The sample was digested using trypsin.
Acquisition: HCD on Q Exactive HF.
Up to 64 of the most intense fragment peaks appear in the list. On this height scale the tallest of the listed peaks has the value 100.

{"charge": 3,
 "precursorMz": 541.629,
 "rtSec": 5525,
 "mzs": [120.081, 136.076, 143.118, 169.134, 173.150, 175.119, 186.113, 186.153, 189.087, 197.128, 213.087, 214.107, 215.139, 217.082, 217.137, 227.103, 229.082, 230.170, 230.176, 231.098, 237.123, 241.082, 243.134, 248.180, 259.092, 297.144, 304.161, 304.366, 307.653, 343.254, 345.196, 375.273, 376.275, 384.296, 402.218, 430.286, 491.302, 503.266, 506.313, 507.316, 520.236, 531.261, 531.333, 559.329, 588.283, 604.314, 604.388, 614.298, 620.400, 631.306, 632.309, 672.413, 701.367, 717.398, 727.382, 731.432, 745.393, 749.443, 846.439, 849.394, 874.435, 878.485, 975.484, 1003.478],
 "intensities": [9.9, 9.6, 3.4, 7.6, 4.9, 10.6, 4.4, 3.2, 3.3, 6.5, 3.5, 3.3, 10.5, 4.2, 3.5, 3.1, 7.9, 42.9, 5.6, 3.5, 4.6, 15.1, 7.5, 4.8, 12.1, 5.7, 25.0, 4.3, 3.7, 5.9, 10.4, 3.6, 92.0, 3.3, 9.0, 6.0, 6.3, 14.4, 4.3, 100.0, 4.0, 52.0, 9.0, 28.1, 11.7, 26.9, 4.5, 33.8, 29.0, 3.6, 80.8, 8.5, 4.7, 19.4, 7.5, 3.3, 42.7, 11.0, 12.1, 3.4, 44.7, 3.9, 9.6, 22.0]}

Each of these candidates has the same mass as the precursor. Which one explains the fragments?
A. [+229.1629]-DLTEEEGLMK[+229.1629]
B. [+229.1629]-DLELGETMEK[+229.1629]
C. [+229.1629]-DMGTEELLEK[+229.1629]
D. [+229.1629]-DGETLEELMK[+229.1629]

Which one? D, [+229.1629]-DGETLEELMK[+229.1629]. Matched b and y ions per candidate: 6 for A, 2 for B, 2 for C and 12 for D.

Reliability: 0.99
Labelled peaks:
197.128  TL-H2O internal
213.087  ET-H2O internal
215.139  TL internal
230.170  intact tag
231.098  ET internal
241.082  EE-H2O internal
243.134  LE internal
259.092  EE internal
345.196  b1
376.275  y1
402.218  b2
503.266  a3
507.316  y2
531.261  b3
604.314  a4
614.298  b4-H2O
620.400  y3
632.309  b4
717.398  a5
727.382  b5-H2O
731.432  y4-H2O
745.393  b5
749.443  y4
846.439  a6
874.435  b6
878.485  y5
975.484  a7
1003.478  b7
Looks chimeric with: [+229.1629]-ISELTSELTDER (3+), giving y1 175.119, y2 304.161, b2 430.286, y4 520.236, b3 559.329, b4 672.413, y7 849.394